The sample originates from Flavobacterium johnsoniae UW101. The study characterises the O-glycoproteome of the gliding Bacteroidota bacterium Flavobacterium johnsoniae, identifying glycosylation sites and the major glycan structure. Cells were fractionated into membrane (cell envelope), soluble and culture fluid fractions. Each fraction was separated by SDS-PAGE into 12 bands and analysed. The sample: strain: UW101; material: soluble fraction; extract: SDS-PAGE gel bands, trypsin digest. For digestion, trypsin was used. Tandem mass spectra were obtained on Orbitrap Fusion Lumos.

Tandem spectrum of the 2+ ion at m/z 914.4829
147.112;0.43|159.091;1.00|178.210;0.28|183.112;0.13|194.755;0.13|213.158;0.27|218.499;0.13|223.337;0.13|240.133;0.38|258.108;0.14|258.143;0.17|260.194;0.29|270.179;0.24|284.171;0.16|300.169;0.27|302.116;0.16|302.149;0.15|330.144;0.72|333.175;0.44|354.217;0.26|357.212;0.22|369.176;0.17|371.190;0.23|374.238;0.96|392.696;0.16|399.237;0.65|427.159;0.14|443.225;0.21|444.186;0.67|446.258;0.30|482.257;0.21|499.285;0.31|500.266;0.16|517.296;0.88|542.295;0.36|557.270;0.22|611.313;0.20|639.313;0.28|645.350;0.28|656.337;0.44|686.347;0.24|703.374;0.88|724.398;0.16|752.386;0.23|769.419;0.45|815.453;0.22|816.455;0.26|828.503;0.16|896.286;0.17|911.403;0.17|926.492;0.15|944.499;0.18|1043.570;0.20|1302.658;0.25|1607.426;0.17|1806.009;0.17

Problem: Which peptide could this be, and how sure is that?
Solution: VGLEKEEVEGLGAALGEK
ID confidence: 99%
Lower-ranked matches: -

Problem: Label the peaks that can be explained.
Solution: 147.112: y1, 333.175: y3, 446.258: y4, 517.296: y5, 645.350: y7, 815.453: y9, 944.499: y10, 1043.570: y11, 270.179: b3, 656.337: b13(2+), 258.143: y2-H2O, 499.285: y5-H2O, 500.266: y5-NH3, 926.492: y10-H2O, 371.190: int ALGE

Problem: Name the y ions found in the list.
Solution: y1, y3, y4, y5, y7, y9, y10 and y11.

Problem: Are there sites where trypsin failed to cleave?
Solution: 1, on the C-terminal side of K5.

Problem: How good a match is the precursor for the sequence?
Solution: Calculated m/z: 914.4886; error: -6.2 ppm.